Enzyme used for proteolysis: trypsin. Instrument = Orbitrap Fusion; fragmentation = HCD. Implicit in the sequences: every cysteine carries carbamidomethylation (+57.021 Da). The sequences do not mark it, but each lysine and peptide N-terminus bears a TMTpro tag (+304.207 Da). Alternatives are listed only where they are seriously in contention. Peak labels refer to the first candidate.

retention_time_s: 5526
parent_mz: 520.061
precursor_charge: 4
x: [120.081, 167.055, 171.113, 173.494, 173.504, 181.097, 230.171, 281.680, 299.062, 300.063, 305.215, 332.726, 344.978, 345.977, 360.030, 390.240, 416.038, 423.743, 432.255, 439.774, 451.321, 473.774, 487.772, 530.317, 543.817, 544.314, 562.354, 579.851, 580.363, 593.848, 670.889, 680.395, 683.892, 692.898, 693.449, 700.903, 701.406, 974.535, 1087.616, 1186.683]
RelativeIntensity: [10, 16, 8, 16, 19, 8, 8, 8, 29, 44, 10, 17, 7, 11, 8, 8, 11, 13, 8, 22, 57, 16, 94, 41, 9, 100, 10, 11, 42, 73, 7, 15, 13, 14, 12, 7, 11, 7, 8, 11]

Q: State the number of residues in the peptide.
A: 12 residues.

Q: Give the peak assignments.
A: 451.321 = y1 | 580.363 = y2 | 693.449 = y3 | 423.743 = b4++ | 974.535 = b5 | 487.772 = b5++ | 1087.616 = b6 | 544.314 = b6++ | 1186.683 = b7 | 593.848 = b7++ | 692.898 = b9++ | 562.354 = y2-H2O | 281.680 = y2-H2O++ | 683.892 = b9-H2O++ | 305.215 = whole tag

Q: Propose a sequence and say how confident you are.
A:
#1 RQQEQLVPTLEK (0.99)

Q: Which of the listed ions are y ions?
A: y1, y2 and y3.

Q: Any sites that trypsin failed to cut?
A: 1 missed: after R1.

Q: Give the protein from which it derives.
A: Fatty acid synthase (Fasn, P19096), residues 1106 to 1117.

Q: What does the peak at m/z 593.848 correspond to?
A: At m/z 593.848 the ion is b7++, which denotes the first 7 residues (RQQEQLV), charge 2+.